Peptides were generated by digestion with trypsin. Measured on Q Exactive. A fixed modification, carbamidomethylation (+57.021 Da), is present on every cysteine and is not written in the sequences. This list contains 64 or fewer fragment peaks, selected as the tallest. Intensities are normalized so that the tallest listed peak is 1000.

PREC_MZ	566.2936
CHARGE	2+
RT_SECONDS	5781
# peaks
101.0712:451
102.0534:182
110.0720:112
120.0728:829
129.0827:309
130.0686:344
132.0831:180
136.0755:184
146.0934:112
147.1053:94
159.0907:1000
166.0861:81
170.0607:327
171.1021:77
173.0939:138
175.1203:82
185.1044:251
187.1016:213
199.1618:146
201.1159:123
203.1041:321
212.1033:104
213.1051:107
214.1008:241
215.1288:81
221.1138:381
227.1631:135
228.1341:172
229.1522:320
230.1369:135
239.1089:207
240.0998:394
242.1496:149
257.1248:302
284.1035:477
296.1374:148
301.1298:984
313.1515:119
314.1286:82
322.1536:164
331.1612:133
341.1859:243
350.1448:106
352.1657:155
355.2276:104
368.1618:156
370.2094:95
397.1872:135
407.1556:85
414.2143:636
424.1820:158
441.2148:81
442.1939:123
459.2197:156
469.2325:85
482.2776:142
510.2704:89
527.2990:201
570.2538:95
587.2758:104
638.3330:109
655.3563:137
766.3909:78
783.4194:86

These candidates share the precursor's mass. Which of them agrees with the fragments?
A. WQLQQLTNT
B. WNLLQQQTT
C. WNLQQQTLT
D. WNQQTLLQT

Chosen: B (WNLLQQQTT). Ion types: b and y; matched: 0 for A, 6 for B, 2 for C and 1 for D.

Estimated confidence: 0.99
Ions assigned:
- 221.1138: y2
- 301.1298: b2
- 414.2143: b3
- 527.2990: b4
- 655.3563: b5
- 783.4194: b6
- 102.0534: y1-H2O
- 203.1041: y2-H2O
- 331.1612: y3-H2O
- 459.2197: y4-H2O
- 587.2758: y5-H2O
- 284.1035: b2-NH3
- 397.1872: b3-NH3
- 510.2704: b4-NH3
- 638.3330: b5-NH3
- 766.3909: b6-NH3
- 370.2094: internal LQQ
- 101.0712: immonium Q
- 159.0907: immonium W